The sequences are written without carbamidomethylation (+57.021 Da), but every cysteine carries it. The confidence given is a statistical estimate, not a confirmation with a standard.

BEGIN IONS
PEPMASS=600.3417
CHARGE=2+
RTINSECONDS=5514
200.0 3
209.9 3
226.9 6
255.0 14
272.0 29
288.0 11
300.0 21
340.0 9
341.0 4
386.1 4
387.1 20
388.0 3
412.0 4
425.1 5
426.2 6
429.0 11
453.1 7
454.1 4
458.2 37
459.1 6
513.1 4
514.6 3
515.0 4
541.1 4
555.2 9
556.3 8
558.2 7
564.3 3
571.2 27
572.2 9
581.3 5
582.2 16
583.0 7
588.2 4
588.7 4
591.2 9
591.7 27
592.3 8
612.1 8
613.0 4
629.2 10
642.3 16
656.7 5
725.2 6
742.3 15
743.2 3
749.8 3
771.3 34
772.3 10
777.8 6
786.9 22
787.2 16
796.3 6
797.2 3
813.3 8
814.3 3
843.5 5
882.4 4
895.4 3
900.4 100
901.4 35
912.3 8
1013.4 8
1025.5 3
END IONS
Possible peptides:
* WLEEALAVIR (99%)
PTMs: none
Chemical formula: C56H90N14O15
Calculated monoisotopic mass: 1198.6710 Da
Matched intensity: 64%
Observed mass: 1198.669 Da
Order not shown by the fragments: none
Peak annotations: 272.0 (a2); 288.0 (y2); 300.0 (b2); 386.1 (y7++); 387.1 (y3); 388.0 (y3 M+1); 429.0 (b3); 458.2 (y4); 459.1 (y4 M+1); 558.2 (b4); 571.2 (y5); 572.2 (y5 M+1); 591.2 (prec-H2O++); 629.2 (b5); 642.3 (y6); 742.3 (b6); 743.2 (b6 M+1); 771.3 (y7); 772.3 (y7 M+1); 813.3 (b7); 814.3 (b7 M+1); 882.4 (y8-H2O); 900.4 (y8); 901.4 (y8 M+1); 912.3 (b8); 1013.4 (y9); 1025.5 (b9)

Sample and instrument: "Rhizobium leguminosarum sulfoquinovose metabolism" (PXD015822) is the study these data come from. Taxon: Rhizobium cf. leguminosarum. Enzymatic digestion was performed using trypsin. The measurements used LTQ Orbitrap Elite as the mass spectrometer and CID for fragmentation. The fragment scans are low resolution (about ±0.5 m/z).